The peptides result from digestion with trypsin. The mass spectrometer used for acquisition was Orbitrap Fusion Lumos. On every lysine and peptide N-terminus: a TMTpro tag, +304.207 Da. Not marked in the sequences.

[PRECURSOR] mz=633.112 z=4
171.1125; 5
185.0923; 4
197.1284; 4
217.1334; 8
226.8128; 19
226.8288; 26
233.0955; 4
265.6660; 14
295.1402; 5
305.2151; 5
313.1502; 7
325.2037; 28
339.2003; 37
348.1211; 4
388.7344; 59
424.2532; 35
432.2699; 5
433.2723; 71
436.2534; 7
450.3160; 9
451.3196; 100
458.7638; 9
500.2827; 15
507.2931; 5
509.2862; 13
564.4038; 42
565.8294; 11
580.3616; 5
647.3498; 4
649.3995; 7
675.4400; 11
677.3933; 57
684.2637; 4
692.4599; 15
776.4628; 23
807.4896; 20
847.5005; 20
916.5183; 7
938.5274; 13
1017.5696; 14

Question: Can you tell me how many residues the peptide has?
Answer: Its length is 18 residues.

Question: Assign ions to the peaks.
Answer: 171.1125 (internal-VA) | 233.0955 (internal-TM) | 305.2151 (intact tag) | 348.1211 (internal-TMD) | 433.2723 (b(1)) | 451.3196 (y(1)) | 564.4038 (y(2)) | 649.3995 (a(3)) | 675.4400 (y(3)-NH3) | 677.3933 (b(3)) | 692.4599 (y(3)) | 776.4628 (b(4)) | 807.4896 (y(4)) | 847.5005 (b(5)) | 916.5183 (b(6)-H2O) | 938.5274 (y(5)) | 1017.5696 (b(7)-H2O)

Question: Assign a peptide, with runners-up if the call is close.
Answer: QPFVASTLLGATTMDQLK, 0.99

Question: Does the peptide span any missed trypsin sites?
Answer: Zero.

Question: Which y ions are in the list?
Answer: y1, y2, y3, y4 and y5.

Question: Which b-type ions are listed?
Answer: b1, b3, b4 and b5.